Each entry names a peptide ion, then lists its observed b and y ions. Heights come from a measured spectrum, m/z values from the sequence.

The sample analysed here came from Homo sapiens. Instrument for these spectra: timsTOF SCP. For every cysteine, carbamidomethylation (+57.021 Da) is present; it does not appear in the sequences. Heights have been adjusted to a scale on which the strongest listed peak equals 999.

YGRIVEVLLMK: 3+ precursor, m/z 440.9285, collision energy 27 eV
	391.237 <999> = y3
	377.193 <981> = b3
	504.321 <718> = y4
	718.388 <599> = b6
	603.390 <545> = y5
	817.457 <345> = b7

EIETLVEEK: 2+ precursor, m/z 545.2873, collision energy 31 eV
	405.198 <999> = y3
	685.377 <755> = b6
	372.177 <664> = b3
	617.350 <664> = y5
	718.398 <607> = y6
	243.134 <601> = b2
	504.266 <579> = y4
	847.441 <579> = y7
	960.525 <528> = y8
	276.155 <431> = y2

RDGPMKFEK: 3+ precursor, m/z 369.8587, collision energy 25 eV
	329.157 <999> = b3
	551.319 <896> = y4
	557.250 <651> = b5
	416.710 <617> = b7^2+
	481.232 <577> = b8^2+
	272.135 <531> = b2
	423.224 <388> = y3
	682.359 <371> = y5
	685.345 <325> = b6

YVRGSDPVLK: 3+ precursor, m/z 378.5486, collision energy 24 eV
	494.267 <999> = b9^2+
	436.253 <859> = y8^2+
	563.294 <788> = b5
	359.265 <697> = y3
	485.788 <626> = y9^2+
	678.321 <260> = b6
	456.318 <70> = y4

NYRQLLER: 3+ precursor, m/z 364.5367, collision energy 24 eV
	417.246 <999> = y3
	304.162 <882> = y2
	489.280 <603> = y7^2+
	407.748 <549> = y6^2+
	675.357 <428> = b5
	562.273 <347> = b4
	530.330 <333> = y4
	658.388 <310> = y5